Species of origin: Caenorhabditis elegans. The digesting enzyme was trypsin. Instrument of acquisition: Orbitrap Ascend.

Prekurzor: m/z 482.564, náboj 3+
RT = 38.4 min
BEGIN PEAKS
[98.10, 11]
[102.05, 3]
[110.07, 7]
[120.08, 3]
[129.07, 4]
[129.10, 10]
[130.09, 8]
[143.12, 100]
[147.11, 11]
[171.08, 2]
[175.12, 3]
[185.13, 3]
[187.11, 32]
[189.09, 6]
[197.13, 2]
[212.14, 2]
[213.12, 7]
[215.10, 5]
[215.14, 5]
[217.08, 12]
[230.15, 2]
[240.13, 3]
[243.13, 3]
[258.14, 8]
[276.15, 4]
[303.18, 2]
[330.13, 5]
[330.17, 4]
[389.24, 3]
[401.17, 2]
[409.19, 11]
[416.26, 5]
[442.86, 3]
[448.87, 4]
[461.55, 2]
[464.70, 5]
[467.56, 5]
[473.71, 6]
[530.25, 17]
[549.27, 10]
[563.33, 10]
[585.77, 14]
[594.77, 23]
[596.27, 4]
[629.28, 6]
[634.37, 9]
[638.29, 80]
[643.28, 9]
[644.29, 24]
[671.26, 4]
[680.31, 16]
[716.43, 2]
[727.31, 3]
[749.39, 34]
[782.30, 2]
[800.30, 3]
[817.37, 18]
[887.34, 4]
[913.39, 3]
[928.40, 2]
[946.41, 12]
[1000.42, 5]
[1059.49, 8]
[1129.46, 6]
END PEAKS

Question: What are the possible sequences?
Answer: {"[Carbamidomethyl]-LSELEHMC[Carbamidomethyl]LEK": "85%", "something unlisted": "15%"}

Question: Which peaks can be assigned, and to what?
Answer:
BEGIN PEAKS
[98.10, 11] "n/a"
[102.05, 3] "immonium E"
[110.07, 7] "immonium H"
[120.08, 3] "n/a"
[129.07, 4] "n/a"
[129.10, 10] "y1-H2O"
[130.09, 8] "y1-NH3"
[143.12, 100] "a1"
[147.11, 11] "y1"
[171.08, 2] "n/a"
[175.12, 3] "n/a"
[185.13, 3] "n/a"
[187.11, 32] "n/a"
[189.09, 6] "internal-SE-CO"
[197.13, 2] "n/a"
[212.14, 2] "n/a"
[213.12, 7] "n/a"
[215.10, 5] "n/a"
[215.14, 5] "internal-EL-CO"
[217.08, 12] "internal-SE"
[230.15, 2] "a2"
[240.13, 3] "b2-H2O"
[243.13, 3] "internal-EL"
[258.14, 8] "b2"
[276.15, 4] "y2"
[303.18, 2] "n/a"
[330.13, 5] "n/a"
[330.17, 4] "internal-SEL"
[389.24, 3] "y3"
[401.17, 2] "n/a"
[409.19, 11] "y6²⁺"
[416.26, 5] "n/a"
[442.86, 3] "n/a"
[448.87, 4] "n/a"
[461.55, 2] "n/a"
[464.70, 5] "y7-H2O²⁺"
[467.56, 5] "n/a"
[473.71, 6] "y7²⁺"
[530.25, 17] "y8²⁺"
[549.27, 10] "y4"
[563.33, 10] "n/a"
[585.77, 14] "b9²⁺"
[594.77, 23] "y9²⁺"
[596.27, 4] "n/a"
[629.28, 6] "y10-H2O²⁺"
[634.37, 9] "n/a"
[638.29, 80] "y10²⁺"
[643.28, 9] "n/a"
[644.29, 24] "n/a"
[671.26, 4] "n/a"
[680.31, 16] "y5"
[716.43, 2] "n/a"
[727.31, 3] "n/a"
[749.39, 34] "n/a"
[782.30, 2] "n/a"
[800.30, 3] "n/a"
[817.37, 18] "y6"
[887.34, 4] "n/a"
[913.39, 3] "n/a"
[928.40, 2] "y7-H2O"
[946.41, 12] "y7"
[1000.42, 5] "n/a"
[1059.49, 8] "y8"
[1129.46, 6] "n/a"
END PEAKS

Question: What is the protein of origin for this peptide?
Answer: Chromosome condensation protein dpy-27 (dpy-27, P48996), residues 953 to 963.